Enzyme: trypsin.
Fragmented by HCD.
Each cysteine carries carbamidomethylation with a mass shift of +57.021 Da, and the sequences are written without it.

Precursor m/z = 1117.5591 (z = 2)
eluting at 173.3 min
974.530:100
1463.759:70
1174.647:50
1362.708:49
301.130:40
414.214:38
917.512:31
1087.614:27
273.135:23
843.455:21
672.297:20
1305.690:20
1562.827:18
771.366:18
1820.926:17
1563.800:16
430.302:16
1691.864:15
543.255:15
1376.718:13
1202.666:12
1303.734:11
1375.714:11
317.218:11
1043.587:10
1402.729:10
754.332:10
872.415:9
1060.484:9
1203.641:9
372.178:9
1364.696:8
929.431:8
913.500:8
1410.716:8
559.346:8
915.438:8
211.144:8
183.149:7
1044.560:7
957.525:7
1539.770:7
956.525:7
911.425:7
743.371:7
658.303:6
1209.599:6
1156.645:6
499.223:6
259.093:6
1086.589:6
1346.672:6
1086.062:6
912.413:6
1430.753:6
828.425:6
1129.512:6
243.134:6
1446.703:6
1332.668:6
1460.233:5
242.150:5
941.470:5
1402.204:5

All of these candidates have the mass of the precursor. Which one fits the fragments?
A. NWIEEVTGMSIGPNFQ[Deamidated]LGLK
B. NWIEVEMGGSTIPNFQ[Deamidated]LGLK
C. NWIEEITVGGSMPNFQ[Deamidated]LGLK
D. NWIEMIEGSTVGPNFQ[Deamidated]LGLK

NWIEEVTGMSIGPNFQ[Deamidated]LGLK, labeled A.

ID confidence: 0.95
Annotation: 974.530 -> y9, 1463.759 -> y14, 1174.647 -> y11, 1362.708 -> y13, 301.130 -> b2, 414.214 -> b3, 917.512 -> y8, 1087.614 -> y10, 273.135 -> a2, 672.297 -> b5, 1305.690 -> y12, 1562.827 -> y15, 771.366 -> b6, 1820.926 -> y17, 430.302 -> y4, 1691.864 -> y16, 543.255 -> b4, 317.218 -> y3, 754.332 -> b6-NH3, 872.415 -> b7, 1060.484 -> b9, 372.178 -> internal IEE, 929.431 -> b8, 559.346 -> y5, 911.425 -> b8-H2O, 743.371 -> a6, 1156.645 -> y11-H2O, 259.093 -> internal EE, 912.413 -> b8-NH3, 1129.512 -> b10-H2O, 243.134 -> internal IE